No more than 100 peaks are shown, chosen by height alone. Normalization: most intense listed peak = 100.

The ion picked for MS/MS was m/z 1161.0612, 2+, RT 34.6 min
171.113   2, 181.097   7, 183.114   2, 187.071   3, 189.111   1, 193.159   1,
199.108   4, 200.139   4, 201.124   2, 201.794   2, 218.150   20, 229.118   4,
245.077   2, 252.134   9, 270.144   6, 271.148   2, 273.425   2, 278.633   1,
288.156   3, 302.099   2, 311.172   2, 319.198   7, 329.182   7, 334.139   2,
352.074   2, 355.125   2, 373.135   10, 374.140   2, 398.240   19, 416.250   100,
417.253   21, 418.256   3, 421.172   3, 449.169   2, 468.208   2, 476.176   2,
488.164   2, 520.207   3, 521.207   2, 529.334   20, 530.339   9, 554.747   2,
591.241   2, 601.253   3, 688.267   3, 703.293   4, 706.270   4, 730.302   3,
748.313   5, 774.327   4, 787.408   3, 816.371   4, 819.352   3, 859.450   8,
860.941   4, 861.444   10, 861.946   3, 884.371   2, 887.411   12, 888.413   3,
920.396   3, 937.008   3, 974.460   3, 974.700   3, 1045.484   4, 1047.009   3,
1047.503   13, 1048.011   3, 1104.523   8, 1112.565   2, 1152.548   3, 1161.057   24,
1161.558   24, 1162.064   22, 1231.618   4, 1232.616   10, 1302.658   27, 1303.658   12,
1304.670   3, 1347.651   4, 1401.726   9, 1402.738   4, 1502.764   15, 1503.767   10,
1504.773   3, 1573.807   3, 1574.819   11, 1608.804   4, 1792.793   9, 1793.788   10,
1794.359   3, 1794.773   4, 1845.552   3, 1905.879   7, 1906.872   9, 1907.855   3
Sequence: LDAGEDFATVAKEDSQDIPTAK
Posterior probability: 99%
Precursor mass error: +0.3 ppm
Explained intensity: 77%
Source protein: Periplasmic chaperone PpiD (VSAL_I0823, B6EHK8)
Protein positions: 292-313
Protein's organism: Aliivibrio salmonicida
Observed mass: 2320.108 Da
Assignments: 218.150: y2 | 319.198: y3 | 416.250: y4 | 529.334: y5 | 859.450: y8 | 1231.618: y11 | 1302.658: y12 | 1401.726: y13 | 1502.764: y14 | 1573.807: y15 | 787.408: y15(2+) | 860.941: y16(2+) | 1047.009: y20(2+) | 1104.523: y21(2+) | 229.118: b2 | 601.253: b6 | 748.313: b7 | 819.352: b8 | 920.396: b9 | 1347.651: b13 | 1792.793: b17 | 1905.879: b18 | 200.139: y2-H2O | 398.240: y4-H2O | 468.208: b5-H2O | 730.302: b7-H2O | 201.124: a2 | 1152.548: p-NH3(2+) | 1161.057: p(2+) | 171.113: int VA | 181.097: int PT-H2O | 187.071: int DA | 199.108: int PT | 245.077: int ED | 252.134: int PTA-H2O | 270.144: int PTA | 302.099: int GED | 311.172: int AKE-H2O | 329.182: int AKE | 334.139: int DFA | 373.135: int DAGE | 449.169: int GEDF | 271.148: int PTA M+1 | 374.140: int DAGE M+1 | 417.253: y4 M+1 | 418.256: y4 M+2 | 530.339: y5 M+1 | 1161.558: p(2+) M+1 | 1162.064: p(2+) M+2 | 1303.658: y12 M+1 | 1304.670: y12 M+2 | 1402.738: y13 M+1 | 1503.767: y14 M+1 | 1504.773: y14 M+2 | 1793.788: b17 M+1 | 1906.872: b18 M+1

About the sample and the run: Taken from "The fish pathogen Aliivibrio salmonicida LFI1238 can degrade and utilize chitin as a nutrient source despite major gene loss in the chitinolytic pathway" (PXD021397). The sample material stems from Aliivibrio salmonicida LFI1238. Experimental condition: strain: LFI1238; medium: minimal medium with 1% beta-chitin as sole carbon source; time: mid-exponential phase. The protease here was trypsin. Tandem mass spectra were obtained on Q Exactive by means of HCD fragmentation.